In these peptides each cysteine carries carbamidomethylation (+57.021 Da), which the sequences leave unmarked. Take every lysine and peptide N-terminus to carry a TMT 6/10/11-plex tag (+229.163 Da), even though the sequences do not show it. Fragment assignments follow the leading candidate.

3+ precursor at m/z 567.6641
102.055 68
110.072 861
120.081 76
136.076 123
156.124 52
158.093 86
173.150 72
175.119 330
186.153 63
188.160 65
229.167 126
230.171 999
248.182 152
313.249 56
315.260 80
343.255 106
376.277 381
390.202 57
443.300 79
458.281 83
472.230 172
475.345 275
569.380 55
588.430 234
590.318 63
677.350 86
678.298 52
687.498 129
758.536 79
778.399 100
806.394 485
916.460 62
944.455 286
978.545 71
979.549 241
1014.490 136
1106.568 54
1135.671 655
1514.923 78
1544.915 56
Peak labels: 102.055 is imm E, 110.072 is imm H, 230.171 is whole tag, 376.277 is y1, 390.202 is b1, 472.230 is b6^2, 475.345 is y2, 588.430 is y3, 590.318 is b3, 677.350 is b4, 687.498 is y4, 758.536 is y5, 778.399 is a5, 806.394 is b5, 1014.490 is b7
Sequence: CLSSEHAVIVK 0.99
Modifications: only the fixed ones | Calculated monoisotopic mass: 1699.9697 Da | Error: +0.5 ppm | Protein: Ubiquitin carboxyl-terminal hydrolase 28 (USP28, Q96RU2) | Residues: 733-743 | Species: Homo sapiens | Residues the ladder does not order: L2-S3

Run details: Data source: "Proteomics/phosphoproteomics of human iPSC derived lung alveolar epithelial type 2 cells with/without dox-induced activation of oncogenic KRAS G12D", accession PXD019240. The origin of the sample is Homo sapiens. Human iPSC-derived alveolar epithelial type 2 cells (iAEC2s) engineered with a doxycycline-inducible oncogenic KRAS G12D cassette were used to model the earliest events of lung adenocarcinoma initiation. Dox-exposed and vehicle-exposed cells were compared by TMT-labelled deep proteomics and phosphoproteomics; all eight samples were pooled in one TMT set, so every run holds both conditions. Experimental condition: strain: iPSC line with NKX2-1 GFP and SFTPC tdTomato reporters; material: iPSC-derived alveolar epithelial type 2 cells; genotype: doxycycline-inducible KRAS G12D in AAVS1; extract: whole proteome; tmt mix: doxycycline vs vehicle. Proteolysis: trypsin. Measurements were performed with Q Exactive HF-X as the instrument. These are deconvoluted peaks, so an ion of higher charge, the precursor included, can appear at its 1+ m/z.